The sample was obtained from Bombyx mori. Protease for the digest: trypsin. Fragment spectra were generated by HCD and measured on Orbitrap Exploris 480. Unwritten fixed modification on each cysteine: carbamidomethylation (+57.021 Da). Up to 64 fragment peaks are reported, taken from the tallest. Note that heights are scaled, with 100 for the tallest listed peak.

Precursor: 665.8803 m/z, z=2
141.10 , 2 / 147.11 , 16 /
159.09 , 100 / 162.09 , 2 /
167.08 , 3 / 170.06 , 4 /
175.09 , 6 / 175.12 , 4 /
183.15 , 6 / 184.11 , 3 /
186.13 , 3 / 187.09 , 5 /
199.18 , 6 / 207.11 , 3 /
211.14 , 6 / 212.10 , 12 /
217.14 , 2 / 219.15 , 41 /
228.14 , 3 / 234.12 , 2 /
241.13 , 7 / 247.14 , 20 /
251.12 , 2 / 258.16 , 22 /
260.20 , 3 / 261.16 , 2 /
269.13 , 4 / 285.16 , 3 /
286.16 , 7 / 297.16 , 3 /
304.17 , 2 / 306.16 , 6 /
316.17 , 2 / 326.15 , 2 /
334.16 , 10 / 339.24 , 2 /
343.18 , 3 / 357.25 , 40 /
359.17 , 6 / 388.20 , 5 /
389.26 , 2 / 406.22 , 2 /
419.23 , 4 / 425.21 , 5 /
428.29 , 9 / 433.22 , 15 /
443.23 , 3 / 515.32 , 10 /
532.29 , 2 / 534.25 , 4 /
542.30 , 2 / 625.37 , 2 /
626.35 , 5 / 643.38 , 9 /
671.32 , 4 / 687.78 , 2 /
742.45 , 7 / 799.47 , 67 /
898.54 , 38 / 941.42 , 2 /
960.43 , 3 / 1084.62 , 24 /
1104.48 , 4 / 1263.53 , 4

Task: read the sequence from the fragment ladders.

The neutral mass is 1329.746 Da for the 2+ precursor at m/z 665.8803.

y ions: C-terminus first, starting mass water plus a proton (19.018):
y1 147.11: +128.09 = K
y2 260.20: +113.09 = L/I
y3 357.25: +97.05 = P
y4 428.29: +71.04 = A
y5 515.32: +87.03 = S
y6 643.38: +128.06 = Q
y7 742.45: +99.07 = V
y8 799.47: +57.02 = G
y9 898.54: +99.07 = V
y10 1084.62: +186.08 = W
How far from the last y ion to MH+? 246.13 = perhaps F + V (order unknown)

Series: b; read from: N-terminus; start: a proton (1.007):
b2 247.14: +246.13 = perhaps F + V (order unknown)
b3 433.22: +186.08 = W
b4 532.29: +99.07 = V

Partial sequence: (246.13 Da)WVGVQSAPLK. Leu and Ile weigh the same, so both are written L.

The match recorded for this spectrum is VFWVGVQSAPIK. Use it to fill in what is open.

246.13: VF, 246.137 by calculation
Peptide mass: 1329.745 Da (calculated).

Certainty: very strong
Fragment assignments: imm(W) = 159.09, y8 = 799.47, a2 = 219.15, y3 = 357.25, y9 = 898.54, y10 = 1084.62, int WV-CO = 258.16, b2 = 247.14, y1 = 147.11, b3 = 433.22, y5 = 515.32, int FW = 334.16, y6 = 643.38, y4 = 428.29, y7 = 742.45, int WV = 286.16, int PI-CO = 183.15, int PI = 211.14, int FW-CO = 306.16, y6-NH3 = 626.35, y2 = 260.20, int GVQ = 285.16, int WVG = 343.18, int VQ = 228.14, y6-H2O = 625.37, b4 = 532.29